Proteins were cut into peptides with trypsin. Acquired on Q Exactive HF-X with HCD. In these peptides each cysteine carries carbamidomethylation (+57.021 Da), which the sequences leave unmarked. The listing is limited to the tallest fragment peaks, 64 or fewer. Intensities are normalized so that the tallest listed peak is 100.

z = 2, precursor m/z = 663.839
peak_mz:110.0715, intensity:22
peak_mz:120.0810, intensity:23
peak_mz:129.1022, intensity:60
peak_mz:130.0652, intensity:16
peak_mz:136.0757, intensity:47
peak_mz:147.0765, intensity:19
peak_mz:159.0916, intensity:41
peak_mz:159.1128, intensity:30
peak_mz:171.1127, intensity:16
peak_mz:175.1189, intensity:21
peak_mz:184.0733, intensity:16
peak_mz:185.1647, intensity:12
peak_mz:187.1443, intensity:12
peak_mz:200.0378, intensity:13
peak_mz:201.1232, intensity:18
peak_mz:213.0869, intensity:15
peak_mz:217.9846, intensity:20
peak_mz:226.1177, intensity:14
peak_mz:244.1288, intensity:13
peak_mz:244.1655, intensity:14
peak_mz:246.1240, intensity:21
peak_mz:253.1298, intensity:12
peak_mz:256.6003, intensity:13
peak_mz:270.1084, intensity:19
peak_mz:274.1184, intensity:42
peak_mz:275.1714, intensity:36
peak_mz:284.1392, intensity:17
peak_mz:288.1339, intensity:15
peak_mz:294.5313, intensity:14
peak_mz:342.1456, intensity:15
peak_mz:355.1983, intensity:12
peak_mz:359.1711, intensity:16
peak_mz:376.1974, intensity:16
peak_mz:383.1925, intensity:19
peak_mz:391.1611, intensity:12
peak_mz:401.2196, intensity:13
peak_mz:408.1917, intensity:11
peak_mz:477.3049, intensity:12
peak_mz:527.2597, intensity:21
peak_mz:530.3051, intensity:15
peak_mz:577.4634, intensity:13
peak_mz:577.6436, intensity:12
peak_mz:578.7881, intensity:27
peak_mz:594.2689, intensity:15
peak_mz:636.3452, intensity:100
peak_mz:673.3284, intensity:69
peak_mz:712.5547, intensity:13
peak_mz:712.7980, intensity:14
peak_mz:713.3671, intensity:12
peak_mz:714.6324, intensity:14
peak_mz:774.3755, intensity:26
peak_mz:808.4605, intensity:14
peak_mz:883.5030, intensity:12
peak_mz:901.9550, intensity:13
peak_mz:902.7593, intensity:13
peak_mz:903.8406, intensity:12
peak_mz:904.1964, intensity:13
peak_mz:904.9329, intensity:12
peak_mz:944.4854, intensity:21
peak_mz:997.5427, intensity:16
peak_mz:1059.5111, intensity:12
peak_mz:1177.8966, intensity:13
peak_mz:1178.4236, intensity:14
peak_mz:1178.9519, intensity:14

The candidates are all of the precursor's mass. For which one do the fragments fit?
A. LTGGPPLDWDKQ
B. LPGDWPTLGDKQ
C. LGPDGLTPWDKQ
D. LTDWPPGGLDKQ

Candidate C, LGPDGLTPWDKQ. Per candidate, the matched b and y ions number 2 for A, 5 for B, 9 for C and 2 for D.

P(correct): 0.99
Identified fragments:
147.0765	y1
275.1714	y2
673.3284	y5
774.3755	y6
944.4854	y8
1059.5111	y9
578.7881	y10(2+)
171.1127	b2
383.1925	b4
355.1983	a4
270.1084	internal-GPD
527.2597	internal-PWDK
159.0916	imm W